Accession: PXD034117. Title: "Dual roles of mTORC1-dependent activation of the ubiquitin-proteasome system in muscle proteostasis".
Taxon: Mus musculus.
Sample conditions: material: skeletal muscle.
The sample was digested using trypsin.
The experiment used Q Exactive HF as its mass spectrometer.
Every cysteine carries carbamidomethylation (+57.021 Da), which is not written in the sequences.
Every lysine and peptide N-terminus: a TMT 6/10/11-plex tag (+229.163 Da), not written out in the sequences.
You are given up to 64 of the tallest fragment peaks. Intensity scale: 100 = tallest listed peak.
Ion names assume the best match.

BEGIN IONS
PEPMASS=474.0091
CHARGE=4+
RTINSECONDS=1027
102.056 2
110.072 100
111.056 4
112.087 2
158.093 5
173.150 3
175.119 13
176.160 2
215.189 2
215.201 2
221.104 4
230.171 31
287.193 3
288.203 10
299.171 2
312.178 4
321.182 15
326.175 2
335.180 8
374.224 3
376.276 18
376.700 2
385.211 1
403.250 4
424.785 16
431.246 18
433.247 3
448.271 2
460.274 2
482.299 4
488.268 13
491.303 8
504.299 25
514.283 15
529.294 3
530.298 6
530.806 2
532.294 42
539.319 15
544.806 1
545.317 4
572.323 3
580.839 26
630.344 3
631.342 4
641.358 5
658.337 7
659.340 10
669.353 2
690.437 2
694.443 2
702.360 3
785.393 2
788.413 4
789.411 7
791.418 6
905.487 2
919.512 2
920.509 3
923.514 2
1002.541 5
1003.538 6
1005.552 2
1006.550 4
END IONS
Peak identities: 376.276 -> y1 +K | 491.303 -> y2 +D | 424.785 -> y3++ +K | 482.299 -> y4++ +D | 539.319 -> y5++ +N | 488.268 -> y8+++ +THM(+15.99) | 287.193 -> b1 +G | 374.224 -> b2 +S | 431.246 -> b3 +G | 532.294 -> b4 +T | 669.353 -> b5 +H | 335.180 -> b5++ | 530.806 -> y5-NH3++ | 514.283 -> b4-H2O | 326.175 -> b5-H2O++ | 403.250 -> a3 | 504.299 -> a4 | 641.358 -> a5 | 702.360 -> int(NDKD) | 110.072 -> imm H | 230.171 -> intact tag
Rank 1: GSGTHM(+15.99)NDKDK, 99%
Modifications: oxidation on M6 | Molecular formula: C70[13C]12H136N19[15N]3O26S | Error: +2.2 ppm | Bonds covered: 10 of 10 | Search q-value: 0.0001 | Protein match: Basigin (Bsg, P18572) | Measured neutral mass: 1892.007 Da